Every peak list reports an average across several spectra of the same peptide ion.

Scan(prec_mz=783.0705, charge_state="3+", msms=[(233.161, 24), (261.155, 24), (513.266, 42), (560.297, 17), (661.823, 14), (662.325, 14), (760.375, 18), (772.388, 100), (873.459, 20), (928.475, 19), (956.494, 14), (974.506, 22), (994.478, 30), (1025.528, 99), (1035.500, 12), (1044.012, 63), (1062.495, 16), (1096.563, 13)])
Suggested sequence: FIVGDLDITYNAPGVPDYIHK
Assignment confidence: very strong, 99%
Other possibilities: nothing close
Monoisotopic mass: 2346.1896 Da; Explained intensity: 89%; Bonds covered: 9 of 20; Stretches of unproven order: F1-I2, G4-D7, Y10-N11, G14-V15, P16-K21
Marked peaks:
a2: 233.161
b2: 261.155
y9 2+: 513.266
b7: 760.375
y6: 772.388
b8: 873.459
y8: 928.475
b9-H2O: 956.494
b9: 974.506
y18 2+: 994.478
y9: 1025.528
y19-NH3 2+: 1035.500
y19 2+: 1044.012
y10: 1096.563

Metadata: The sample was sourced from Zea mays. Fragmented by CID.